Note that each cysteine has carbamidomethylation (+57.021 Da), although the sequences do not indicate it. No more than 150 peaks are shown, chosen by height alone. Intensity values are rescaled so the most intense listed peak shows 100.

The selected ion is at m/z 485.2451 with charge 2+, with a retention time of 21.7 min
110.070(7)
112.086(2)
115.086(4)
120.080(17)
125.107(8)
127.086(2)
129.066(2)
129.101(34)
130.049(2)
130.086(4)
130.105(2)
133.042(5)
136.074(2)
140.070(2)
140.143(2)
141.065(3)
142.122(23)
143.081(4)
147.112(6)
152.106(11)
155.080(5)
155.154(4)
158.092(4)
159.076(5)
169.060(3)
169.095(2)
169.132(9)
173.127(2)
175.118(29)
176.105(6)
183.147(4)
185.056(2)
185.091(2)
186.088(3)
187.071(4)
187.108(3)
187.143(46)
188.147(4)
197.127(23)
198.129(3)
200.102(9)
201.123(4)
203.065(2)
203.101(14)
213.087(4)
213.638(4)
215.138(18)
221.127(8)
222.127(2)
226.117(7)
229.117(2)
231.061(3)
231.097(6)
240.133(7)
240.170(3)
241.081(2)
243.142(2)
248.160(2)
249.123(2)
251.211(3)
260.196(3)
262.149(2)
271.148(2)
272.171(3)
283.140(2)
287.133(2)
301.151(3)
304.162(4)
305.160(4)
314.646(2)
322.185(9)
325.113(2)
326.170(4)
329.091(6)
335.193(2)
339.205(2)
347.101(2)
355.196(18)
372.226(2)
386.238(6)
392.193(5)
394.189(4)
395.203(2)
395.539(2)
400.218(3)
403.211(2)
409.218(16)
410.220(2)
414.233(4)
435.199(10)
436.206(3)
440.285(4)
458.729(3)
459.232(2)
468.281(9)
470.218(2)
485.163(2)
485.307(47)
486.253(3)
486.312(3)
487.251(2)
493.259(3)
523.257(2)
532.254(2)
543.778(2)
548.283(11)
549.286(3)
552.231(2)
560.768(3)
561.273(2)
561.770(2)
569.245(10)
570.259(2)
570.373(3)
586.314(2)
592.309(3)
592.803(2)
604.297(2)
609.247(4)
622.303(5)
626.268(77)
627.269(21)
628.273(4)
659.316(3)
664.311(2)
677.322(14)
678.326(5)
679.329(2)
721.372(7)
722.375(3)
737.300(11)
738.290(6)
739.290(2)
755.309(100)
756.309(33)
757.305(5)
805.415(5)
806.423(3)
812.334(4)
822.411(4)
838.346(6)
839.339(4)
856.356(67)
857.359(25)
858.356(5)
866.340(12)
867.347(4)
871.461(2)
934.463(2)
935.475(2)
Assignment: FTVEGTSTK
Chance of being right: 0.90
Modified residues: none; Molecular formula: C42H68N10O16; Calculated mass: 968.4815 Da; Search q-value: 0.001; Measured neutral mass: 968.476 Da
Annotation:
Imm-F	120.080
y1-H2O	129.101
y1-NH3	130.086
y1-H2O+i	130.105
y1	147.112
a2	221.127
y2	248.160
b2	249.123
y3	335.193
y5	493.259
y6-H2O	604.297
y6	622.303
y7	721.372
y7+i	722.375
y8	822.411
Probable co-eluting peptide: LTEGCSFR (2+), giving y1 175.118, b2 215.138, y2 322.185, y3 409.218, y4 569.245, y5 626.268, y6 755.309, y7 856.356

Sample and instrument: The digestion used trypsin. Spectra from Orbitrap Exploris 480, fragmentation method HCD.